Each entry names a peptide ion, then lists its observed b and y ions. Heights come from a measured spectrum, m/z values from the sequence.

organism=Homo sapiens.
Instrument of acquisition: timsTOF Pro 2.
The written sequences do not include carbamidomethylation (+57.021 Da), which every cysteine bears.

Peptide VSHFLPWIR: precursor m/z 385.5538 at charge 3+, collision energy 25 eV
288.20 ... 247 (y_2)
324.17 ... 774 (b_3)
471.24 ... 387 (b_4)
474.28 ... 999 (y_3)
571.34 ... 537 (y_4)
681.37 ... 107 (b_6)
831.49 ... 269 (y_6)

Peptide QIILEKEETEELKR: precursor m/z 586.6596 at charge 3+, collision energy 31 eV
242.15 ... 116 (b_2)
303.21 ... 129 (y_2)
355.23 ... 26 (b_3)
388.22 ... 159 (y_6++)
416.30 ... 325 (y_3)
427.75 ... 194 (b_7++)
452.74 ... 161 (y_7++)
517.26 ... 305 (y_8++)
545.34 ... 938 (y_4)
581.31 ... 999 (y_9++)
597.36 ... 113 (b_5)
607.32 ... 65 (b_10++)
645.83 ... 408 (y_10++)
671.84 ... 50 (b_11++)
674.38 ... 635 (y_5)
702.37 ... 476 (y_11++)
758.91 ... 390 (y_12++)
775.43 ... 633 (y_6)
792.43 ... 76 (b_13++)
815.46 ... 57 (y_13++)
904.47 ... 297 (y_7)
1033.52 ... 497 (y_8)
1161.61 ... 72 (y_9)
1290.65 ... 181 (y_10)
1403.74 ... 109 (y_11)

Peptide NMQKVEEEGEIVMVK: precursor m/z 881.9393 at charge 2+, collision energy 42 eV
374.15 ... 478 (b_3)
377.22 ... 999 (y_3)
476.29 ... 563 (y_4)
502.24 ... 549 (b_4)
589.37 ... 394 (y_5)
601.31 ... 352 (b_5)
718.42 ... 281 (y_6)
775.44 ... 971 (y_7)
904.48 ... 155 (y_8)
1033.52 ... 155 (y_9)
1162.57 ... 450 (y_10)
1174.50 ... 141 (b_10)
1261.63 ... 746 (y_11)
1287.59 ... 295 (b_11)
1389.73 ... 324 (y_12)

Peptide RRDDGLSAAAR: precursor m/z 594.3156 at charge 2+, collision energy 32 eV
313.21 ... 462 (b_2)
428.24 ... 144 (b_3)
475.26 ... 219 (y_5)
543.26 ... 214 (b_4)
645.37 ... 999 (y_7)
760.39 ... 55 (y_8)
875.42 ... 60 (y_9)
1013.51 ... 244 (b_10)
1031.52 ... 55 (y_10)

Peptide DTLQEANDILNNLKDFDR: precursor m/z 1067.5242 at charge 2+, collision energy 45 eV
437.21 ... 619 (y_3)
458.22 ... 206 (b_4)
552.24 ... 476 (y_4)
587.27 ... 602 (b_5)
658.30 ... 159 (b_6)
680.34 ... 380 (y_5)
772.35 ... 349 (b_7)
793.42 ... 444 (y_6)
1021.51 ... 634 (y_8)
1476.74 ... 602 (y_12)
1547.78 ... 999 (y_13)
1697.83 ... 412 (b_15)

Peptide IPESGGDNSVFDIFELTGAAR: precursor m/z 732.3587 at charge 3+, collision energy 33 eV
246.16 ... 724 (y_2)
340.19 ... 961 (b_3)
359.20 ... 500 (y_7++)
374.21 ... 649 (y_4)
475.26 ... 524 (y_5)
541.26 ... 699 (b_6)
588.35 ... 387 (y_6)
656.29 ... 125 (b_7)
717.39 ... 949 (y_7)
827.91 ... 325 (y_15++)
857.36 ... 712 (b_9)
864.46 ... 999 (y_8)
956.43 ... 575 (b_10)
977.54 ... 362 (y_9)
1092.57 ... 137 (y_10)
1218.53 ... 137 (b_12)
1239.64 ... 512 (y_11)
1331.61 ... 150 (b_13)

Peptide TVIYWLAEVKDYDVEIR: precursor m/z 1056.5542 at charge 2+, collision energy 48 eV
288.20 ... 480 (y_2)
314.21 ... 623 (b_3)
417.25 ... 156 (y_3)
477.27 ... 532 (b_4)
516.31 ... 999 (y_4)
631.34 ... 169 (y_5)
663.35 ... 584 (b_5)
776.43 ... 454 (b_6)
794.40 ... 493 (y_6)
847.47 ... 623 (b_7)
909.43 ... 402 (y_7)
976.51 ... 376 (b_8)
1037.53 ... 726 (y_8)
1075.58 ... 558 (b_9)
1136.59 ... 700 (y_9)
1265.64 ... 428 (y_10)
1318.70 ... 143 (b_11)
1336.67 ... 143 (y_11)
1449.76 ... 169 (y_12)
1596.79 ... 143 (b_13)
1635.84 ... 130 (y_13)

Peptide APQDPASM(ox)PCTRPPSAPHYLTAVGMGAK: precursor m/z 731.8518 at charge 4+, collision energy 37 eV
412.18 ... 546 (b_4)
622.83 ... 999 (y_12++)
633.34 ... 639 (y_7)
734.39 ... 480 (y_8)
814.34 ... 879 (b_8)
1056.03 ... 706 (y_20++)
1208.58 ... 266 (y_23++)

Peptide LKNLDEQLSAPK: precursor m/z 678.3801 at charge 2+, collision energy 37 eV
242.19 ... 547 (b_2)
244.17 ... 150 (y_2)
315.20 ... 329 (y_3)
356.23 ... 150 (b_3)
402.23 ... 643 (y_4)
469.31 ... 671 (b_4)
515.32 ... 137 (y_5)
584.34 ... 493 (b_5)
643.38 ... 547 (y_6)
713.38 ... 397 (b_6)
841.44 ... 150 (b_7)
887.45 ... 479 (y_8)
1000.53 ... 301 (y_9)
1114.57 ... 999 (y_10)

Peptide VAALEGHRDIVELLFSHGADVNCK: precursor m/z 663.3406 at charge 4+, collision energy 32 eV
242.15 ... 315 (b_3)
421.19 ... 301 (y_3)
450.70 ... 958 (y_8++)
475.25 ... 848 (b_9++)
494.22 ... 301 (y_9++)
520.25 ... 684 (y_4)
567.75 ... 410 (y_10++)
624.30 ... 561 (y_11++)
635.28 ... 547 (y_5)
645.84 ... 616 (b_12++)
678.36 ... 725 (b_7)
702.39 ... 999 (b_13++)
706.32 ... 506 (y_6)
758.93 ... 671 (b_14++)
763.34 ... 561 (y_7)
794.89 ... 410 (y_14++)
851.44 ... 931 (y_15++)
900.40 ... 410 (y_8)
1062.57 ... 643 (b_10)
1066.05 ... 506 (b_20++)
1134.50 ... 534 (y_10)
1403.76 ... 410 (b_13)

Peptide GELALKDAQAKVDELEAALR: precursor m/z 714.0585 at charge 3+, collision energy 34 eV
300.16 ... 792 (b_3)
371.19 ... 882 (b_4)
430.28 ... 252 (y_4)
463.75 ... 540 (b_9++)
484.28 ... 603 (b_5)
559.32 ... 189 (y_5)
572.32 ... 207 (y_10++)
612.37 ... 90 (b_6)
612.85 ... 198 (b_12++)
670.36 ... 90 (b_13++)
671.87 ... 675 (y_12++)
672.40 ... 522 (y_6)
707.39 ... 189 (y_13++)
734.89 ... 252 (b_14++)
764.90 ... 414 (y_14++)
801.45 ... 270 (y_7)
828.95 ... 999 (y_15++)
885.49 ... 783 (y_16++)
916.47 ... 684 (y_8)
921.01 ... 315 (y_17++)
926.49 ... 540 (b_9)
926.99 ... 387 (b_18++)
977.55 ... 270 (y_18++)
997.53 ... 504 (b_10)
1015.54 ... 441 (y_9)
1143.64 ... 117 (y_10)
1214.67 ... 243 (y_11)
1342.73 ... 135 (y_12)

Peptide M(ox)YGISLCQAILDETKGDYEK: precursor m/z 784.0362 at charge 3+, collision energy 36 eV
311.11 ... 812 (b_2)
368.13 ... 555 (b_3)
370.18 ... 291 (y_6++)
439.22 ... 153 (y_3)
481.21 ... 201 (b_4)
542.74 ... 562 (y_9++)
554.25 ... 624 (y_4)
568.24 ... 618 (b_5)
599.29 ... 409 (y_10++)
611.27 ... 958 (y_5)
655.83 ... 76 (y_11++)
681.33 ... 270 (b_6)
691.35 ... 166 (y_12++)
739.36 ... 236 (y_6)
755.38 ... 298 (y_13++)
835.39 ... 694 (y_14++)
840.41 ... 340 (y_7)
841.36 ... 270 (b_7)
891.93 ... 520 (y_15++)
935.45 ... 611 (y_16++)
969.42 ... 291 (b_8)
969.45 ... 69 (y_8)
991.99 ... 368 (y_17++)
1020.50 ... 999 (y_18++)
1040.45 ... 146 (b_9)
1084.48 ... 437 (y_9)
1102.03 ... 479 (y_19++)
1102.50 ... 76 (b_19++)
1153.54 ... 250 (b_10)
1197.56 ... 340 (y_10)
1310.65 ... 361 (y_11)
1381.65 ... 437 (b_12)
1381.68 ... 173 (y_12)
1509.74 ... 215 (y_13)

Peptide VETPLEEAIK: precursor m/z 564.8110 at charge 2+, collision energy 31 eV
229.12 ... 666 (b_2)
260.20 ... 155 (y_2)
330.17 ... 311 (b_3)
460.28 ... 511 (y_4)
589.32 ... 522 (y_5)
702.40 ... 355 (y_6)
799.46 ... 999 (y_7)
900.50 ... 733 (y_8)